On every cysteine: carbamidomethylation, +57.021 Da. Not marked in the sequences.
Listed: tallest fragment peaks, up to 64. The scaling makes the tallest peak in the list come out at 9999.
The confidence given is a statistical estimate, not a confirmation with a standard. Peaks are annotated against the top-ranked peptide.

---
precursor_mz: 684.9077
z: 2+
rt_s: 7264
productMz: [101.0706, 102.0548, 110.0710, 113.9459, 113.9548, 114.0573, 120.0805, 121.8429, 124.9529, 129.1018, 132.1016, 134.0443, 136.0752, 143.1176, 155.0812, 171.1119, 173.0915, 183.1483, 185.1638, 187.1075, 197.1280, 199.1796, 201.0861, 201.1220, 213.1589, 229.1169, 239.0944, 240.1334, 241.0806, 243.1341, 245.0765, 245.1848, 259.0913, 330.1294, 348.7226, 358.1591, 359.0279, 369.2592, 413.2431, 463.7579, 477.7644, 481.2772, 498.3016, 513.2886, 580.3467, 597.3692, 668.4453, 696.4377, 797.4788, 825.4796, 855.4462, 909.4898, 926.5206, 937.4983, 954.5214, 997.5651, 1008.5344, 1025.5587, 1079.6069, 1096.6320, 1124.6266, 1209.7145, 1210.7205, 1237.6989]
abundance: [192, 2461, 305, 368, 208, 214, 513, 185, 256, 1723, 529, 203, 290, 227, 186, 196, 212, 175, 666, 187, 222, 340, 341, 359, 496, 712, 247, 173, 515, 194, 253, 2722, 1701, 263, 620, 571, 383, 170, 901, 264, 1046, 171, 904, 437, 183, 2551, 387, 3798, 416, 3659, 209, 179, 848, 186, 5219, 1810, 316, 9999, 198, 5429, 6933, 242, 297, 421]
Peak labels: 132.1016 y1; 245.1848 y2; 369.2592 b3; 498.3016 b4; 597.3692 b5; 696.4377 b6; 348.7226 b6++; 825.4796 b7; 413.2431 b7++; 954.5214 b8; 477.7644 b8++; 1025.5587 b9; 1124.6266 b10; 1237.6989 b11; 481.2772 b4-NH3; 580.3467 b5-NH3; 937.4983 b8-NH3; 1008.5344 b9-NH3; 668.4453 a6; 926.5206 a8; 997.5651 a9; 1096.6320 a10; 1209.7145 a11; 143.1176 internal AV-CO; 171.1119 internal AV; 173.0915 internal EA-CO; 185.1638 internal LV-CO; 201.0861 internal EA; 201.1220 internal VE-CO; 213.1589 internal LV; 229.1169 internal VE; 241.0806 internal EE-H2O; 259.0913 internal EE; 330.1294 internal EEA; 358.1591 internal VEE; 102.0548 imm E; 1210.7205 a11 isotope
Candidate: RLVEVVEEAVII
Certainty: near certain
Modified residues: none
Error: -1.1 ppm
Matched intensity: 87%
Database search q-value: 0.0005
Protein: Small ribosomal subunit protein uS17 (rpsQ, P12874)
Measured neutral mass: 1367.801 Da
Cleavage: one end was not made by the enzyme
Order not fixed by the main ion series: R1-V3

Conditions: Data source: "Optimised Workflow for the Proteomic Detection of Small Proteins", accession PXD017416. The specimen is from Bacillus subtilis subsp. subtilis str. 168. Digestion was done with trypsin. Fragmentation was done with HCD.